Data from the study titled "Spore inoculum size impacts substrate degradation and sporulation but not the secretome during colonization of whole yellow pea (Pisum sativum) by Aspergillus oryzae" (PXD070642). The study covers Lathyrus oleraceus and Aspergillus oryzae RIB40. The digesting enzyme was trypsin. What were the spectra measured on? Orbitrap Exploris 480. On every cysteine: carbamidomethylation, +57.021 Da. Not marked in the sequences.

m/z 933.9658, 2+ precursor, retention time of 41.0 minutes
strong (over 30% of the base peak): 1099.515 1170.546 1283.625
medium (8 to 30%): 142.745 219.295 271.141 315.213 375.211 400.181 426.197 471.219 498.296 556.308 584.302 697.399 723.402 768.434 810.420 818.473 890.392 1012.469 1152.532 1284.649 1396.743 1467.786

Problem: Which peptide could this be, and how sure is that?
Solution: AAQEALLASSDSTSTSSIK
Assignment confidence: 99%
Other contenders: n/a

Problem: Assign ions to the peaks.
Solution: {"b3": 271.14, "b4": 400.18, "b5": 471.22, "a6": 556.31, "b6": 584.30, "b7": 697.40, "y7": 723.40, "b8": 768.43, "y8": 810.42, "y10": 1012.47, "y11": 1099.52, "y12-H2O": 1152.53, "y12": 1170.55, "y13": 1283.63, "y14": 1396.74}

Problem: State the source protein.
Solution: DNA, SC102 (AO090102000599, Q2U9Z9, Aspergillus oryzae), residues 339 to 357.

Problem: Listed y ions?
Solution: y7, y8, y10, y11, y12, y13 and y14.

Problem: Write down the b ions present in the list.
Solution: b3, b4, b5, b6, b7 and b8.